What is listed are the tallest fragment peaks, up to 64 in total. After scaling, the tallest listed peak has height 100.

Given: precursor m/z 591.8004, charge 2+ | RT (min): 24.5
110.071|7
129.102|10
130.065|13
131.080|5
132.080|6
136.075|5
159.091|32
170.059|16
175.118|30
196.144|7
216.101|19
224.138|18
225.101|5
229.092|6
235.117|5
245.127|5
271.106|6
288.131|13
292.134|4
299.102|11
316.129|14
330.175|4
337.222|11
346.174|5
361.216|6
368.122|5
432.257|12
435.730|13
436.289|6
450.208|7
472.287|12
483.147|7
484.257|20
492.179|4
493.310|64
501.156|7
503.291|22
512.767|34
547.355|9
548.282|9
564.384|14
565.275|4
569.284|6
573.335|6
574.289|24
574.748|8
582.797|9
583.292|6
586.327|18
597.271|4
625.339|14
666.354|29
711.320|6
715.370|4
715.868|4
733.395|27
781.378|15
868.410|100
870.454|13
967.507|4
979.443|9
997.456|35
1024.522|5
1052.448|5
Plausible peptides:
1) SAGPHFNPLSR (99%)
Modified residues: none | Chemical formula: C52H79N17O15 | Precursor error: -6.7 ppm | Species: Homo sapiens | Observed mass: 1181.586 Da | Cleavage: one end was not made by the enzyme
Interpreted peaks:
110.071,Imm-H
131.080,a_2
175.118,y_1
245.127,y_2-NH3
435.730,y_7 2+
450.208,b_5
472.287,y_4
484.257,y_8 2+
512.767,y_9 2+
548.282,y_10 2+
569.284,a_6
582.797,prec-H2O 2+
583.292,prec-NH3 2+
586.327,y_5
597.271,b_6
711.320,b_7
733.395,y_6
870.454,y_7
967.507,y_8
1024.522,y_9

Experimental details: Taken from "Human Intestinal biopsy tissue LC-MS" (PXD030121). Source species: Homo sapiens. The sample: material: colon biopsy tissue; clinical group: severe ulcerative colitis; treatment: none (no infliximab history). Digestion: trypsin. These are HCD spectra acquired on Orbitrap Exploris 480.